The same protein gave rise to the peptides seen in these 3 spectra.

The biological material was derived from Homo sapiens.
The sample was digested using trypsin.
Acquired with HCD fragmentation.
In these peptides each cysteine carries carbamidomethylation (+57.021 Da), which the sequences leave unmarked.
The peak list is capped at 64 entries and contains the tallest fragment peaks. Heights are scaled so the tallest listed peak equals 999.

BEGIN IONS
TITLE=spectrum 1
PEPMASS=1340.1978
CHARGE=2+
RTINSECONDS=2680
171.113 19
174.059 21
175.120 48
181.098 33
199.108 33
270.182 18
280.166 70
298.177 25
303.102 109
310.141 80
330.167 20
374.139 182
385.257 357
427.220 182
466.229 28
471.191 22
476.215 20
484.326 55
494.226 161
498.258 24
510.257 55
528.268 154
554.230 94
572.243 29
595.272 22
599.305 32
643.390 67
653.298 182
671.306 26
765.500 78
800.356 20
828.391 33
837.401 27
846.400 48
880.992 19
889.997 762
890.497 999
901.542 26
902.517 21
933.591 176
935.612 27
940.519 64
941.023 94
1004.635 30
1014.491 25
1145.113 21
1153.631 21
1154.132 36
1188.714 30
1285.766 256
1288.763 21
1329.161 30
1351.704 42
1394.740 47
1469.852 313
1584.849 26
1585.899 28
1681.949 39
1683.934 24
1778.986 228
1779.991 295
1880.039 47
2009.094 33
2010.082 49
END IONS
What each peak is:
  175.12 y1
  385.26 y3
  484.33 y4
  765.50 y7
  933.59 y9
  1004.64 y10
  1188.71 y12
  1285.77 y13
  643.39 y13²⁺
  1469.85 y15
  1778.99 y18
  890.00 y18²⁺
  1880.04 y19
  940.52 y19²⁺
  1153.63 y23²⁺
  174.06 b1
  303.10 b2
  374.14 b3
  471.19 b4
  572.24 b5
  671.31 b6
  800.36 b7
  880.99 y18-H2O²⁺
  1145.11 y23-NH3²⁺
  554.23 b5-H2O
  653.30 b6-H2O
  171.11 int(PT-CO)
  181.10 int(PT-H2O)
  199.11 int(PT)
  280.17 int(PTV-H2O)
  298.18 int(PTV)
  310.14 int(PPD)
  330.17 int(TVE)
  427.22 int(PTVE)
  466.23 int(PSPPS)
  494.23 int(PPDPS)
  528.27 int(PTVET)
  890.50 y18²⁺ isotope
  941.02 y19²⁺ isotope
  1154.13 y23²⁺ isotope
  1779.99 y18 isotope
Possible peptides:
* [Acetyl]-MEAPTVETPPDPSPPSAPAPALVPLR	confident

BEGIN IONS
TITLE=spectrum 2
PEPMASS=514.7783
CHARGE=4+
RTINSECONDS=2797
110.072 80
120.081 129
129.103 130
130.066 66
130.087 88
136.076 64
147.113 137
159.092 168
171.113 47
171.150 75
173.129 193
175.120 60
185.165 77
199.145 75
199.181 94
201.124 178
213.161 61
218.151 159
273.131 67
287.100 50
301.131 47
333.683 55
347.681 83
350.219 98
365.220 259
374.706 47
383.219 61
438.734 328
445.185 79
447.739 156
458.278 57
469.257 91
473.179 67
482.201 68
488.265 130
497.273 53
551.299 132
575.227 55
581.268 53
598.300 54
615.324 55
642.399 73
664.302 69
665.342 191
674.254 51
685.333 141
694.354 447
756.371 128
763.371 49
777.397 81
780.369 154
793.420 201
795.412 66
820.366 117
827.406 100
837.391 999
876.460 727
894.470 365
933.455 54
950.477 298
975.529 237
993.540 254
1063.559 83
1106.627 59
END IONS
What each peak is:
  147.11 y1
  218.15 y2
  365.22 y3
  551.30 y4
  665.34 y5
  780.37 y6
  837.39 y7
  950.48 y8
  1063.56 y9
  615.32 y16³⁺
  213.16 b2
  350.22 b3
  694.35 b6
  347.68 b6²⁺
  793.42 b7
  894.47 b8
  447.74 b8²⁺
  993.54 b9
  497.27 b9²⁺
  1106.63 b10
  129.10 y1-H2O
  130.09 y1-NH3
  201.12 y2-NH3
  820.37 y7-NH3
  933.46 y8-NH3
  876.46 b8-H2O
  438.73 b8-H2O²⁺
  975.53 b9-H2O
  488.27 b9-H2O²⁺
  185.17 a2
  171.11 int(LG)
  287.10 int(GDN)
  301.13 int(NW)
  473.18 int(GDNW)
  482.20 int(HTNE)
  110.07 immonium H
  120.08 immonium F
  159.09 immonium W
Possible peptides:
* LVHTNEVTVLLGDNWFAK	confident

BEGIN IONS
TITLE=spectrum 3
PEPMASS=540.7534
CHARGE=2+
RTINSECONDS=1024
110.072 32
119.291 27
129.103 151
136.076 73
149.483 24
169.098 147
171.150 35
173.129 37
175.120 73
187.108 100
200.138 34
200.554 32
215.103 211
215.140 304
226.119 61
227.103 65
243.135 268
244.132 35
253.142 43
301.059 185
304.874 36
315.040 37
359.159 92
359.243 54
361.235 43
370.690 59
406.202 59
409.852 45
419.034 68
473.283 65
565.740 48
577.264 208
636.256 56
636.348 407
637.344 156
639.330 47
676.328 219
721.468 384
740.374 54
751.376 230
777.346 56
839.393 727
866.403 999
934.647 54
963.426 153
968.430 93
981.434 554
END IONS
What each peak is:
  175.12 y1
  359.24 y3
  473.28 y4
  636.35 y5
  751.38 y6
  866.40 y7
  981.43 y8
  215.10 b2
  963.43 y8-H2O
  187.11 a2
  136.08 immonium Y
Possible peptides:
* VDN[Deamidated]DYNALR	confident

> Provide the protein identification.
Unconventional prefoldin RPB5 interactor 1 (URI1, O94763).

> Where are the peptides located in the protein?
MEAPTVETPPDPSPPSAPAPALVPLR (1-26), VDNDYNALR (54-62), LVHTNEVTVLLGDNWFAK (90-107).

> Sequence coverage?
53 out of 535 residues (10%).